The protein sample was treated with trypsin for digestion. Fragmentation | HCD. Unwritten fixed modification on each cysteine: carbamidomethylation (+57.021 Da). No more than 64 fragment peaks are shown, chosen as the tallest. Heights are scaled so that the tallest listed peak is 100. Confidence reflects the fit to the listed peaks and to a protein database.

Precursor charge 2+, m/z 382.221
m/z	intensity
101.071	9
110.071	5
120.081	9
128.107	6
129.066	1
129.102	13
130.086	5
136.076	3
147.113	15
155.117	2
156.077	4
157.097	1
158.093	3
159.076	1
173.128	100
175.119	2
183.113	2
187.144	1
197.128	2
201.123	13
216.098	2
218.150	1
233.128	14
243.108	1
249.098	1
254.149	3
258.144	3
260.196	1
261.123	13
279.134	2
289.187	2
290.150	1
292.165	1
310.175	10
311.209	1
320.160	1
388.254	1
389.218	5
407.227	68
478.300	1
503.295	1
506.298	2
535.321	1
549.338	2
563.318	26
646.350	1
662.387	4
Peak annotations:
147.113 → y1
310.175 → y2
407.227 → y3
506.298 → y4
563.318 → y5
662.387 → y6
201.123 → b2
258.144 → b3
129.102 → y1-H2O
130.086 → y1-NH3
292.165 → y2-H2O
389.218 → y3-H2O
183.113 → b2-H2O
173.128 → a2
157.097 → int(VG)
197.128 → int(VP)
233.128 → int(PY-CO)
254.149 → int(GVP)
261.123 → int(PY)
136.076 → Y immonium
Shortlist:
1) TVGVPYK	confident, 99%
Modifications: none
Explained intensity: 82%
Cleavages seen: 6 of 6
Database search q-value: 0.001
Measured neutral mass: 762.427 Da
Peptide ends: one end was not made by the enzyme
Order not shown by the fragments: none